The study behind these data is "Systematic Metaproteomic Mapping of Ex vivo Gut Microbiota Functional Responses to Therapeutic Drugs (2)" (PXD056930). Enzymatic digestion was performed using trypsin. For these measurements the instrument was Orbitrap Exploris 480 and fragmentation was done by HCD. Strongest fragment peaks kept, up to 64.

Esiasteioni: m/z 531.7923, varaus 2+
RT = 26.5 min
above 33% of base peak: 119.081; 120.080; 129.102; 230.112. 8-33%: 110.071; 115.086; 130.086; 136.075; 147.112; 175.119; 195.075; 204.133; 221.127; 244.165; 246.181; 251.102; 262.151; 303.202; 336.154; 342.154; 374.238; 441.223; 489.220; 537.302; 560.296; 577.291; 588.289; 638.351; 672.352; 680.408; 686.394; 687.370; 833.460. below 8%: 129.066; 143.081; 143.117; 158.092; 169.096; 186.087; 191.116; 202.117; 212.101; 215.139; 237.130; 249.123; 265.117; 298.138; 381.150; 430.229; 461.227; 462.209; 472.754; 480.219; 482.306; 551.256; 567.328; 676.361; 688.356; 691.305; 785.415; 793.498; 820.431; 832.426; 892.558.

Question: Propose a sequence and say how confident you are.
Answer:
- TQFGFHVVK	very high, 99%

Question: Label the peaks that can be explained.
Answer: 110.07 imm H | 120.08 imm F | 129.10 y1-H2O | 130.09 y1-NH3 | 147.11 y1 | 202.12 a2 | 212.10 b2-H2O | 230.11 b2 | 246.18 y2 | 342.15 GFH internal | 441.22 GFHV internal | 472.75 y8-NH3^2 | 482.31 y4 | 489.22 FGFH internal | 686.39 y6 | 833.46 y7
Looks chimeric with: EGHGVAGTTFTYAVGK (3+), giving 204.13 y2 | 303.20 y3 | 374.24 y4 | 381.15 b4 | 480.22 b5 | 537.30 y5 | 551.26 b6 | 638.35 y6 | 785.42 y7